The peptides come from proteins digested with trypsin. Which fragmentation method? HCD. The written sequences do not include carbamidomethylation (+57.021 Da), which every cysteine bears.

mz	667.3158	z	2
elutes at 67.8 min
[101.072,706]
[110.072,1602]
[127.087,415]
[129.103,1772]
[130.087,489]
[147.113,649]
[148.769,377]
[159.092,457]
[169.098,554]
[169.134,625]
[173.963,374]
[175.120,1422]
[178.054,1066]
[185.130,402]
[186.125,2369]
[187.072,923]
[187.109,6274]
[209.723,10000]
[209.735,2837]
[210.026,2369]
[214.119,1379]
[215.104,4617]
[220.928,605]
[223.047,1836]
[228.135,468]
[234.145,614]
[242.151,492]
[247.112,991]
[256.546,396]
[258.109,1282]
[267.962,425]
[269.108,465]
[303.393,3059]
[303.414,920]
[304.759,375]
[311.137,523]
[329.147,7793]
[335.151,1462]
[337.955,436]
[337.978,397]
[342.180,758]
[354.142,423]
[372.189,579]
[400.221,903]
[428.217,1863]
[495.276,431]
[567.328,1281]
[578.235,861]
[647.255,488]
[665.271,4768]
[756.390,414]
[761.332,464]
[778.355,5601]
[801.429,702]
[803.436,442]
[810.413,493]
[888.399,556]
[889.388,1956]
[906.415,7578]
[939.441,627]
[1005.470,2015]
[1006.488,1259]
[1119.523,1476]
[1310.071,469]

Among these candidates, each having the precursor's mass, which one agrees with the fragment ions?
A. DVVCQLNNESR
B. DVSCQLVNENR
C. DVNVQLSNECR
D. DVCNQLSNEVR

Option C. Matched b and y ion counts: 3 for A, 3 for B, 11 for C and 3 for D.

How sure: 0.99
Explained peaks:
  101.072 Q immonium
  175.120 y1
  186.125 internal VN-28
  187.109 a2
  214.119 internal VN
  215.104 b2
  228.135 internal VQ
  242.151 internal QL
  311.137 b3-18
  329.147 b3
  335.151 y2
  342.180 internal NVQ
  400.221 a4
  428.217 b4
  578.235 y4
  647.255 y5-18
  665.271 y5
  756.390 b7
  761.332 y6-17
  778.355 y6
  888.399 y7-18
  889.388 y7-17
  906.415 y7
  1119.523 y9